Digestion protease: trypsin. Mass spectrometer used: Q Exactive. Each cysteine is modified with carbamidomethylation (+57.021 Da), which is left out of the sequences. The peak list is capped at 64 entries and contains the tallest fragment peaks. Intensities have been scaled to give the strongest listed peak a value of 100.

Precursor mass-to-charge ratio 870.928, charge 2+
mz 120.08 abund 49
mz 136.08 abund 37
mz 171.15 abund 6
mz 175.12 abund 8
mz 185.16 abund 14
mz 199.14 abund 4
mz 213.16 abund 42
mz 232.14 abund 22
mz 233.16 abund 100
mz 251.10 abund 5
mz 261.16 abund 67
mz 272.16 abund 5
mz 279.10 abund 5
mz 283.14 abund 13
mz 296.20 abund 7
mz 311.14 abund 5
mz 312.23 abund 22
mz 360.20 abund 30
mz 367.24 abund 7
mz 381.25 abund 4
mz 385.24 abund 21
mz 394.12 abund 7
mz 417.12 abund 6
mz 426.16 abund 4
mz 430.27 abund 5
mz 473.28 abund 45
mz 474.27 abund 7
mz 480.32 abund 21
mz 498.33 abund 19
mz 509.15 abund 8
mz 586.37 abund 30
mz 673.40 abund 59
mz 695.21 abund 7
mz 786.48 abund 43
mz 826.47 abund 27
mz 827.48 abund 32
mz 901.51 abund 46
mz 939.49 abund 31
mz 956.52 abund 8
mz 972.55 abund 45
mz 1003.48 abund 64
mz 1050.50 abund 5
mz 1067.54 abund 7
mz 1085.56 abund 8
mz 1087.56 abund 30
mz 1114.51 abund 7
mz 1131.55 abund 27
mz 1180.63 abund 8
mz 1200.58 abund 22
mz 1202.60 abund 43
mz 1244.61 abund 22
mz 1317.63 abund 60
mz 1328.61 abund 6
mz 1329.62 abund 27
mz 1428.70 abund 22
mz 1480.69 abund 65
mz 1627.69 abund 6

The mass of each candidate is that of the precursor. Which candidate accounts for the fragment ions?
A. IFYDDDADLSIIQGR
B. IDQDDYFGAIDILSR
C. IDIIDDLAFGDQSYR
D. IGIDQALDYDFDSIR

A, sequence IFYDDDADLSIIQGR. How many b and y ions match? 14 for A, 1 for B, 1 for C and 1 for D.

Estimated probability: 99%
Fragment assignments:
233.16 → a2
261.16 → b2
1480.69 → y13
1317.63 → y12
673.40 → y6
120.08 → F immonium
901.51 → y8
972.55 → y9
473.28 → y4
786.48 → y7
1202.60 → y11
136.08 → Y immonium
586.37 → y5
1087.56 → y10
360.20 → y3
232.14 → y2
283.14 → int FY-CO
175.12 → y1
509.15 → int YDDD
394.12 → int YDD
417.12 → int DDDA
311.14 → int FY
279.10 → int YD
251.10 → int YD-CO